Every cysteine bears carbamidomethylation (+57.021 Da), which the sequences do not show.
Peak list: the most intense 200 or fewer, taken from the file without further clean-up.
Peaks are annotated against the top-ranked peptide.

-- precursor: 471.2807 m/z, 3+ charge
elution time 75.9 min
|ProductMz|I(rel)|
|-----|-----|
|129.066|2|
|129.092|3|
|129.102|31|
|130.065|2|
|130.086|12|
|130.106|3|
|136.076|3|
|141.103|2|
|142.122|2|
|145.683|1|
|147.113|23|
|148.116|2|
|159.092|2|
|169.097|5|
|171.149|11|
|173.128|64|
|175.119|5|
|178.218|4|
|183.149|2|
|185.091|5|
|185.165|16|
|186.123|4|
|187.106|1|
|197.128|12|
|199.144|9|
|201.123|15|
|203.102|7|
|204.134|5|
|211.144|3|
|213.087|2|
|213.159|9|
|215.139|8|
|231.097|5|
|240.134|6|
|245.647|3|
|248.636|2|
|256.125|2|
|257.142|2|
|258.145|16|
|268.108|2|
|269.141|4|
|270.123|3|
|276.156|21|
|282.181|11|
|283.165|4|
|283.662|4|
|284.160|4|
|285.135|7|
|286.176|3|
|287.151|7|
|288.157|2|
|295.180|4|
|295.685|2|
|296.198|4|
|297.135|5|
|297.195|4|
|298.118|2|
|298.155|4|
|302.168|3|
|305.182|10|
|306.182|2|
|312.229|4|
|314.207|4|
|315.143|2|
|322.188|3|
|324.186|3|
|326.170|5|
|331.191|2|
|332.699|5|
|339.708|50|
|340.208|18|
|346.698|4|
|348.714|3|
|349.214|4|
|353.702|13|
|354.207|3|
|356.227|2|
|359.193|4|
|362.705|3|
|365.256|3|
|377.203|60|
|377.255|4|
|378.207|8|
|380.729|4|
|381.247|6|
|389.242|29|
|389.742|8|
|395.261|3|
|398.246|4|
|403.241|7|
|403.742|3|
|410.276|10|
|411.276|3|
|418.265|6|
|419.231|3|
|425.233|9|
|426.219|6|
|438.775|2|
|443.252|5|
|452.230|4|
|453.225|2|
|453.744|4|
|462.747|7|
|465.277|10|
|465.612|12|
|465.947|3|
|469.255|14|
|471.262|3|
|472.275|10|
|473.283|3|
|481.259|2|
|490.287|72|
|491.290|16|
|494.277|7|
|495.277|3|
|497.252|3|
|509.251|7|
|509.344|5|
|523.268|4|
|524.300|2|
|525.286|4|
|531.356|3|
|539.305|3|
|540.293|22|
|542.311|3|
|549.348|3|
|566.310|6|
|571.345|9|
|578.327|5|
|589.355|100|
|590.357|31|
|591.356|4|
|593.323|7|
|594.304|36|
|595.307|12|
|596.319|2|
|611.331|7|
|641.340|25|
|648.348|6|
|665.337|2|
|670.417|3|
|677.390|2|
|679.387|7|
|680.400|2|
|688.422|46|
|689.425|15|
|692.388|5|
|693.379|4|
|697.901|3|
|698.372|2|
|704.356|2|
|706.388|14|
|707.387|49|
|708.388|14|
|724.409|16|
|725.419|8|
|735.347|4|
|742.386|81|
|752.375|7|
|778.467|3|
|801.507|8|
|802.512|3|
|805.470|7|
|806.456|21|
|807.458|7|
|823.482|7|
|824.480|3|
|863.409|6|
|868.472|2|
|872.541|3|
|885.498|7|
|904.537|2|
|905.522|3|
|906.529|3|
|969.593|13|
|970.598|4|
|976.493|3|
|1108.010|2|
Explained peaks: y(1) +K 147.113, y(2) +E 276.156, y(3) +T 377.203, y(4) +L 490.287, y(4)++ 245.647, y(5) +V 589.355, y(5)++ 295.180, y(6) +V 688.422, y(7) +L 801.507, y(8) +A 872.541, y(9) +P 969.593, y(10)++ +K 549.348, b(2) +QW 315.143, b(4) +KP 540.293, b(5) +A 611.331, b(6) +L 724.409, b(7) +V 823.482, y(1)-H2O 129.102, y(1)-NH3 130.086, y(2)-H2O 258.145, y(3)-H2O 359.193, y(4)-H2O 472.275, y(5)-H2O 571.345, y(5)-H2O++ 286.176, y(6)-H2O 670.417, b(2)-H2O 297.135, b(2)-NH3 298.118, b(3)-H2O 425.233, b(4)-NH3 523.268, b(5)-H2O 593.323, b(5)-NH3 594.304, b(6)-NH3 707.387, b(6)-H2O++ 353.702, b(7)-H2O 805.470, b(7)-NH3 806.456, b(7)-H2O++ 403.241, b(8)-H2O 904.537, b(8)-NH3 905.522, a(2) 287.151, precursor-H2O+++ 465.277, int(PA-CO) 141.103, int(PA) 169.097, int(VV-CO) 171.149, int(LV-CO) 185.165, int(LT-H2O) 197.128, int(VV) 199.144, int(TE-CO) 203.102, int(TE-H2O) 213.087, int(LV) 213.159, int(LT) 215.139, int(TE) 231.097, int(PAL) 282.181, int(VLT-H2O) 296.198, int(LVV) 312.229, int(VLT) 314.207, int(PALV) 381.247, int(KPAL) 410.276, int(VLTE) 443.252, immonium W 159.092, y(1)-H2O 13C 130.106, y(1) 13C 148.116, a(2) 13C 288.157, b(6)-H2O++ 13C 354.207, y(3) 13C 378.207, b(7)-H2O++ 13C 403.742, int(KPAL) 13C 411.276, precursor-H2O+++ 13C 465.612, precursor-H2O+++ 13C2 465.947, y(4)-H2O 13C 473.283, y(4) 13C 491.290, y(5) 13C 590.357, y(5) 13C2 591.356, b(5)-NH3 13C 595.307, y(6) 13C 689.425, b(6)-NH3 13C 708.388, b(6) 13C 725.419, y(7) 13C 802.512, b(7)-NH3 13C 807.458, b(7) 13C 824.480, b(8)-NH3 13C 906.529, y(9) 13C 970.598
Interpretation: QWKPALVVLTEK
Match probability: 99%
Close rivals: none found
Monoisotopic mass: 1410.8235 Da | Precursor error: -2.3 ppm | Matched intensity: 60% | Backbone bonds with an ion: 10 of 11 | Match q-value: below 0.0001 | Protein: Beta-1-syntrophin (SNTB1, Q13884) | Neutral mass: 1410.820 Da

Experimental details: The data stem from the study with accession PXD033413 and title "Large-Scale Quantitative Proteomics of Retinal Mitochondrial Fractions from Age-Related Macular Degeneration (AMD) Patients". organism=Homo sapiens. Sample conditions: material: retinal pigment epithelium, organelle-enriched fraction; clinical group: no AMD (Minnesota Grading System stage 1). The proteins underwent trypsin digestion. Recorded on Orbitrap Fusion Lumos.